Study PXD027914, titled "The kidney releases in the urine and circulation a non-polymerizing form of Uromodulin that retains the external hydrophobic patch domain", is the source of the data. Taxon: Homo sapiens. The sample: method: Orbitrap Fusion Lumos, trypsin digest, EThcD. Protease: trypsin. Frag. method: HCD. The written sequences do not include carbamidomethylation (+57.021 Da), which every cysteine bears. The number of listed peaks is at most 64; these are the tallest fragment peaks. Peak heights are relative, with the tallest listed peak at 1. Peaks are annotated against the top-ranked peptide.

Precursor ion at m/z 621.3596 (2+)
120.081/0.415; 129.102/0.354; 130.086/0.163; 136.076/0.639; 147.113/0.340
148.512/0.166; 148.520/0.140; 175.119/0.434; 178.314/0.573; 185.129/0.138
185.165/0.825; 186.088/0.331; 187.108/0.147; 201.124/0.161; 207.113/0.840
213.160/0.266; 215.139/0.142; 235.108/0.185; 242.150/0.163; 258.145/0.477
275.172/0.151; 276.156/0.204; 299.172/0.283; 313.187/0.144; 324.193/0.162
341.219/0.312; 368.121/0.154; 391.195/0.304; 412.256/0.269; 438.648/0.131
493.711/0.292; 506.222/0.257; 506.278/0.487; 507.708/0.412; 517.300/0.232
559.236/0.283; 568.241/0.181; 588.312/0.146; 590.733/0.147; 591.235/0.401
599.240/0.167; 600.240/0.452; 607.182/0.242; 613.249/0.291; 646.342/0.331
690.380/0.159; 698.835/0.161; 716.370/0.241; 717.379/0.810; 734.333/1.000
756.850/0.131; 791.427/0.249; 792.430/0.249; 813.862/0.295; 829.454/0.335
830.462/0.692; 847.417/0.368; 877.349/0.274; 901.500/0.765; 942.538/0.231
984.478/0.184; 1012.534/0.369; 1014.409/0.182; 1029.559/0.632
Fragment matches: 129.102 -> y1-H2O, 130.086 -> y1-NH3, 147.113 -> y1, 185.165 -> a2, 213.160 -> b2, 258.145 -> y2-NH3, 275.172 -> y2, 313.187 -> int(IQA), 324.193 -> b3-NH3, 341.219 -> b3, 412.256 -> b4, 506.278 -> y9-H2O^2, 517.300 -> y4, 646.342 -> y5, 717.379 -> y6, 830.462 -> y7, 901.500 -> y8, 1012.534 -> y9-NH3, 1029.559 -> y9
Best hit: VIQALAELEQK
Confidence: confident
Modifications: none
Elemental formula: C55H96N14O18
Calculated monoisotopic mass: 1240.7027 Da
Explained intensity: 38%
Backbone bonds with an ion: 8 of 10
Taxon: Homo sapiens
Termini: one end was not made by the enzyme